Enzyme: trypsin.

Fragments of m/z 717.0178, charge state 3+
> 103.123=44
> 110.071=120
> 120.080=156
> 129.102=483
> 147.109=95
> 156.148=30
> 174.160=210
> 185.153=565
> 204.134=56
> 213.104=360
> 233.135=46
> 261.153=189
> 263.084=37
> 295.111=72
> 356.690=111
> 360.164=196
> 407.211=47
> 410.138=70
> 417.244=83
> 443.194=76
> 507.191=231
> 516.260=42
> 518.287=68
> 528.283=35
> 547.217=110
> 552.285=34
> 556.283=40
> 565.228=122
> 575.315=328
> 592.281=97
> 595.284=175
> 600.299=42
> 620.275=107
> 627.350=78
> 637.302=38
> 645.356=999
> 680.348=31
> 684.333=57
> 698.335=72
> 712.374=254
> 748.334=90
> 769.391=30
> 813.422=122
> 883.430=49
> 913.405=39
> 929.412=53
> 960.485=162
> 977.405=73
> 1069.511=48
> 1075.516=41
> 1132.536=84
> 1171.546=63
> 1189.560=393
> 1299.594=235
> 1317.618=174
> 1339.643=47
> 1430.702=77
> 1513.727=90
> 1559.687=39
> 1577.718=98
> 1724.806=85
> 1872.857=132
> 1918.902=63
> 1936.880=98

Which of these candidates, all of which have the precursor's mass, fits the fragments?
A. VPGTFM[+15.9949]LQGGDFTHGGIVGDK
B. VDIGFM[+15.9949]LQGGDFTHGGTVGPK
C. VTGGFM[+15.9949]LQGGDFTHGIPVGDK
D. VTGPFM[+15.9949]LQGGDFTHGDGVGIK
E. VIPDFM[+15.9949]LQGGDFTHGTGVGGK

It is E, VIPDFM[+15.9949]LQGGDFTHGTGVGGK. How many b and y ions match? 1 for A, 0 for B, 0 for C, 1 for D and 17 for E.

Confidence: firm
What each peak is: 110.071 immonium H; 120.080 immonium F; 129.102 y1-H2O; 204.134 y2; 261.153 y3; 356.690 y8(2+); 407.211 y9(2+); 410.138 int(DFM[+15.9949]); 417.244 y5; 507.191 int(PDFM[+15.9949]); 575.315 y7; 595.284 y13(2+); 620.275 int(PDFM[+15.9949]L); 712.374 y8; 748.334 int(PDFM[+15.9949]LQ); 813.422 y9; 960.485 b8; 1075.516 y11; 1132.536 y12; 1171.546 b11-H2O; 1189.560 b11; 1317.618 y14; 1430.702 y15; 1724.806 y17; 1936.880 y19